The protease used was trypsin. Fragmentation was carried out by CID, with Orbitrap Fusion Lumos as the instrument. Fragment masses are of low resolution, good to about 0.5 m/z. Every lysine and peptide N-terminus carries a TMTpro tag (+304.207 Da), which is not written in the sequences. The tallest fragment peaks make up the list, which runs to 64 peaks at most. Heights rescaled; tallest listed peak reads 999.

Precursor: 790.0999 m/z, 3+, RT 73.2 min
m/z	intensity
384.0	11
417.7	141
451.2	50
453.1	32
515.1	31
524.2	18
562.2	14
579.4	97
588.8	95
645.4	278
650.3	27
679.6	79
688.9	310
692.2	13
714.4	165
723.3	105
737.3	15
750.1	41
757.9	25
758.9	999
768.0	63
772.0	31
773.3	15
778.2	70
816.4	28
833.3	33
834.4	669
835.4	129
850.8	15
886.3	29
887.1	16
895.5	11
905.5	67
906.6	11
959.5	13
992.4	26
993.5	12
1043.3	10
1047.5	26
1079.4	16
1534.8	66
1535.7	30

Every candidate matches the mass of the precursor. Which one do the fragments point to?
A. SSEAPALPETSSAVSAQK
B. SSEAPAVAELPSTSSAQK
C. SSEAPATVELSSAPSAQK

The answer is C, SSEAPATVELSSAPSAQK. b and y ions matched: 5 for A, 5 for B and 13 for C.

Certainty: 0.99
Fragment assignments: {"417.7": "y5++", "453.1": "y6++", "579.4": "y2", "588.8": "b9++", "645.4": "b10++", "650.3": "y3", "688.9": "b11++", "723.3": "b12-H2O++", "737.3": "y4", "758.9": "b13-H2O++", "768.0": "b13++", "834.4": "y5", "835.4": "y5 isotope", "905.5": "y6", "906.6": "y6 isotope", "992.4": "y7", "993.5": "y7 isotope", "1047.5": "b8", "1534.8": "b13", "1535.7": "b13 isotope"}